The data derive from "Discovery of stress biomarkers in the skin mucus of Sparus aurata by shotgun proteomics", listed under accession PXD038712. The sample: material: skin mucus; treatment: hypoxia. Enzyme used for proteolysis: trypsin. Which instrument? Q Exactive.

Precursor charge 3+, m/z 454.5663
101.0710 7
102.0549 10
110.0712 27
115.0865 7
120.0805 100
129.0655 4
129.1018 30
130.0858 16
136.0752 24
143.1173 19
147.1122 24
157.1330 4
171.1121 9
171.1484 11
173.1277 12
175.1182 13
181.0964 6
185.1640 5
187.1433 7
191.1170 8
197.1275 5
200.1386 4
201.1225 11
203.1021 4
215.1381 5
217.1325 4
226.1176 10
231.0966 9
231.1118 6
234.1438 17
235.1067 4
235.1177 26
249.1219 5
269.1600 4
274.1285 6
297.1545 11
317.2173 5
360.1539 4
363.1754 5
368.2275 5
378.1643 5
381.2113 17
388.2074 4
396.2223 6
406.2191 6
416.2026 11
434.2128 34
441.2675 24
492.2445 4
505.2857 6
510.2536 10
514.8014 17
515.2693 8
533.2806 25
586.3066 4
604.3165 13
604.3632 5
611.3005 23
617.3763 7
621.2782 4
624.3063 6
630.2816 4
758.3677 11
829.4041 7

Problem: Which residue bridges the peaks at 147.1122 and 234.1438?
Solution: It works out to 87.0316, which fits serine (S) (residue mass 87.0320).

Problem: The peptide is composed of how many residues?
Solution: Residue count: 13.

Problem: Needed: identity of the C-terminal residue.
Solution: K = lysine.

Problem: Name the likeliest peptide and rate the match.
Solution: HPGAAVAFTEFSK
Match probability: 99%
Also possible: nothing close

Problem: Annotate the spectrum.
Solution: y1 +K = 147.1122, y2 +S = 234.1438, y3 +F = 381.2113, y4 +E = 510.2536, y5 +T = 611.3005, y6 +F = 758.3677, y7 +A = 829.4041, b2 +HP = 235.1177, b4 +GA = 363.1754, b5 +A = 434.2128, b6 +V = 533.2806, b7 +A = 604.3165, y1-18 = 129.1018, y1-17 = 130.0858, y4-18 = 492.2445, b3-18 = 274.1285, b5-18 = 416.2026, b6-18 = 515.2693, b7-18 = 586.3066, a5 = 406.2191, a6 = 505.2857, internal GA-28 = 101.0710, internal GA = 129.0655, internal AV-28 = 143.1173, internal AV = 171.1121, internal TE-28 = 203.1021, internal PGA = 226.1176, internal TE = 231.0966, internal FT-18 = 231.1118, internal FS = 235.1067, internal FT = 249.1219, internal PGAA = 297.1545, internal FTE-18 = 360.1539, internal FTE = 378.1643, internal PGAAV = 396.2223, E immonium = 102.0549, H immonium = 110.0712, F immonium = 120.0805

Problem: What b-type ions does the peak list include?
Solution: b2, b4, b5, b6 and b7.

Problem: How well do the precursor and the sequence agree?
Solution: The theoretical m/z is 454.5665, which gives an error of -0.4 ppm.

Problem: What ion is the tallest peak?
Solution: Peak at m/z 120.0805, assigned F immonium: the immonium ion of phenylalanine.